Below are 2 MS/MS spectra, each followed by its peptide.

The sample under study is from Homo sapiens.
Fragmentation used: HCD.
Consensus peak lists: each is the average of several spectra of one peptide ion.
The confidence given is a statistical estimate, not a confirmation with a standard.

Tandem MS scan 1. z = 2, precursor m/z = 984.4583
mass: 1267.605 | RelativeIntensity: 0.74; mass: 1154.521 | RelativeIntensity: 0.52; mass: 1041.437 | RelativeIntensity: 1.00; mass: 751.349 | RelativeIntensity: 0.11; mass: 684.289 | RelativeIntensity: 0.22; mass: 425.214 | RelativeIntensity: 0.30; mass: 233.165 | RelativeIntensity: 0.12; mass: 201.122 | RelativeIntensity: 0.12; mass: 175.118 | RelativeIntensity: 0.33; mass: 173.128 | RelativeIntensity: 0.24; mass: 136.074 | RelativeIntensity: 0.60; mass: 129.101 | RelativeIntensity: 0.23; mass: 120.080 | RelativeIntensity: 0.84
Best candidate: SLDDNGVLIGNWSGDYSR
Probability: 90%
Bond coverage: 7 of 17
Peak assignments:
mass: 1267.605 | RelativeIntensity: 0.74 | ann: y11; mass: 1154.521 | RelativeIntensity: 0.52 | ann: y10; mass: 1041.437 | RelativeIntensity: 1.00 | ann: y9; mass: 751.349 | RelativeIntensity: 0.11 | ann: ?; mass: 684.289 | RelativeIntensity: 0.22 | ann: y6; mass: 425.214 | RelativeIntensity: 0.30 | ann: y3; mass: 233.165 | RelativeIntensity: 0.12 | ann: ?; mass: 201.122 | RelativeIntensity: 0.12 | ann: b2; mass: 175.118 | RelativeIntensity: 0.33 | ann: y1; mass: 173.128 | RelativeIntensity: 0.24 | ann: a2; mass: 136.074 | RelativeIntensity: 0.60 | ann: immonium Y; mass: 129.101 | RelativeIntensity: 0.23 | ann: ?; mass: 120.080 | RelativeIntensity: 0.84 | ann: ?

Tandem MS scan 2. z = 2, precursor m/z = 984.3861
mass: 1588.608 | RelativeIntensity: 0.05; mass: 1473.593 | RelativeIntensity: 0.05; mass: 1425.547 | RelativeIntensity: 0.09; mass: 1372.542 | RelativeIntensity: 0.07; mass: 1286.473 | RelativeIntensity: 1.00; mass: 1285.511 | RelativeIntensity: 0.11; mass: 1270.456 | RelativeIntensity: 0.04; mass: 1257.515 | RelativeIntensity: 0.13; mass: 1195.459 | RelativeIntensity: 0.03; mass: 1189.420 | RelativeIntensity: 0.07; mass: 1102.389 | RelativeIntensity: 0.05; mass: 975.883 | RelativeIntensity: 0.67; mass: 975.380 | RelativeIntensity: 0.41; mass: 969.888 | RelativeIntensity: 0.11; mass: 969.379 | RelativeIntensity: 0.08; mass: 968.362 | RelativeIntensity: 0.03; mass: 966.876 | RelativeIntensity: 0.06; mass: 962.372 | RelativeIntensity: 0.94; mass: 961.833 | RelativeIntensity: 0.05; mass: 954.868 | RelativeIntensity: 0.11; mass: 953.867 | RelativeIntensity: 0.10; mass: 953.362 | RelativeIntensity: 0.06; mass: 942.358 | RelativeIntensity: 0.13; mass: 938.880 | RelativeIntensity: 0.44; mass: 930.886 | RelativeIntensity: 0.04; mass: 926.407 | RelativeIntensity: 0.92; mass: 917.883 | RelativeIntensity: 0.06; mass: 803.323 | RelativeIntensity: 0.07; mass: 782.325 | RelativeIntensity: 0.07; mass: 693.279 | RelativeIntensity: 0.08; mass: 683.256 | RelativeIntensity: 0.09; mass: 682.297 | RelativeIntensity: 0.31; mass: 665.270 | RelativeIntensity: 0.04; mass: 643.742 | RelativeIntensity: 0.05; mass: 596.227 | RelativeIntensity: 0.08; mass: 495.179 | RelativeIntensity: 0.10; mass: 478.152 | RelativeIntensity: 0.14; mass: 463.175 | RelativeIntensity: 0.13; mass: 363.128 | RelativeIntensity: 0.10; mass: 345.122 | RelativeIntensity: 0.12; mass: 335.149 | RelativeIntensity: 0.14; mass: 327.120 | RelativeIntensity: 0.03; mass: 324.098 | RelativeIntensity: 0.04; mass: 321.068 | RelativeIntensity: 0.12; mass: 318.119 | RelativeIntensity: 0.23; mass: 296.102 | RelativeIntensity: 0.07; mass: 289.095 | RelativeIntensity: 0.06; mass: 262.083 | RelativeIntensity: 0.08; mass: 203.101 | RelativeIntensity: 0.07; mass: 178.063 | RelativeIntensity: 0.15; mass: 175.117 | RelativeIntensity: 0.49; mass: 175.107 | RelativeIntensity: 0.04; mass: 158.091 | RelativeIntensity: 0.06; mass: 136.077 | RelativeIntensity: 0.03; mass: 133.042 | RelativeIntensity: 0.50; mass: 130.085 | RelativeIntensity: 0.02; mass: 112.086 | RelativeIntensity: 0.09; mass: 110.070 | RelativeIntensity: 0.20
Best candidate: TTC(cam)YRPSC(cam)C(cam)VSTC(cam)C(cam)R
Probability: 99%
Bond coverage: 12 of 14
Peak assignments:
mass: 1588.608 | RelativeIntensity: 0.05 | ann: y12-NH3; mass: 1473.593 | RelativeIntensity: 0.05 | ann: b12; mass: 1425.547 | RelativeIntensity: 0.09 | ann: y11-NH3; mass: 1372.542 | RelativeIntensity: 0.07 | ann: b11; mass: 1286.473 | RelativeIntensity: 1.00 | ann: y10; mass: 1285.511 | RelativeIntensity: 0.11 | ann: b10; mass: 1270.456 | RelativeIntensity: 0.04 | ann: ?; mass: 1257.515 | RelativeIntensity: 0.13 | ann: a10; mass: 1195.459 | RelativeIntensity: 0.03 | ann: ?; mass: 1189.420 | RelativeIntensity: 0.07 | ann: y9; mass: 1102.389 | RelativeIntensity: 0.05 | ann: y8; mass: 975.883 | RelativeIntensity: 0.67 | ann: precursor-H2O^2 isotope; mass: 975.380 | RelativeIntensity: 0.41 | ann: precursor-H2O^2; mass: 969.888 | RelativeIntensity: 0.11 | ann: ?; mass: 969.379 | RelativeIntensity: 0.08 | ann: ?; mass: 968.362 | RelativeIntensity: 0.03 | ann: ?; mass: 966.876 | RelativeIntensity: 0.06 | ann: ?; mass: 962.372 | RelativeIntensity: 0.94 | ann: ?; mass: 961.833 | RelativeIntensity: 0.05 | ann: ?; mass: 954.868 | RelativeIntensity: 0.11 | ann: ?; mass: 953.867 | RelativeIntensity: 0.10 | ann: ?; mass: 953.362 | RelativeIntensity: 0.06 | ann: ?; mass: 942.358 | RelativeIntensity: 0.13 | ann: y7; mass: 938.880 | RelativeIntensity: 0.44 | ann: ?; mass: 930.886 | RelativeIntensity: 0.04 | ann: ?; mass: 926.407 | RelativeIntensity: 0.92 | ann: ?; mass: 917.883 | RelativeIntensity: 0.06 | ann: ?; mass: 803.323 | RelativeIntensity: 0.07 | ann: y12^2; mass: 782.325 | RelativeIntensity: 0.07 | ann: y6; mass: 693.279 | RelativeIntensity: 0.08 | ann: ?; mass: 683.256 | RelativeIntensity: 0.09 | ann: y5; mass: 682.297 | RelativeIntensity: 0.31 | ann: b5; mass: 665.270 | RelativeIntensity: 0.04 | ann: b5-NH3; mass: 643.742 | RelativeIntensity: 0.05 | ann: y10^2; mass: 596.227 | RelativeIntensity: 0.08 | ann: y4; mass: 495.179 | RelativeIntensity: 0.10 | ann: y3; mass: 478.152 | RelativeIntensity: 0.14 | ann: y3-NH3; mass: 463.175 | RelativeIntensity: 0.13 | ann: ?; mass: 363.128 | RelativeIntensity: 0.10 | ann: ?; mass: 345.122 | RelativeIntensity: 0.12 | ann: b3-H2O; mass: 335.149 | RelativeIntensity: 0.14 | ann: y2; mass: 327.120 | RelativeIntensity: 0.03 | ann: ?; mass: 324.098 | RelativeIntensity: 0.04 | ann: internal C(cam)Y; mass: 321.068 | RelativeIntensity: 0.12 | ann: internal C(cam)C(cam); mass: 318.119 | RelativeIntensity: 0.23 | ann: y2-NH3; mass: 296.102 | RelativeIntensity: 0.07 | ann: internal C(cam)Y-CO; mass: 289.095 | RelativeIntensity: 0.06 | ann: ?; mass: 262.083 | RelativeIntensity: 0.08 | ann: internal TC(cam); mass: 203.101 | RelativeIntensity: 0.07 | ann: b2; mass: 178.063 | RelativeIntensity: 0.15 | ann: ?; mass: 175.117 | RelativeIntensity: 0.49 | ann: y1; mass: 175.107 | RelativeIntensity: 0.04 | ann: a2; mass: 158.091 | RelativeIntensity: 0.06 | ann: y1-NH3; mass: 136.077 | RelativeIntensity: 0.03 | ann: immonium Y; mass: 133.042 | RelativeIntensity: 0.50 | ann: immonium C(cam); mass: 130.085 | RelativeIntensity: 0.02 | ann: ?; mass: 112.086 | RelativeIntensity: 0.09 | ann: immonium R-NH3; mass: 110.070 | RelativeIntensity: 0.20 | ann: ?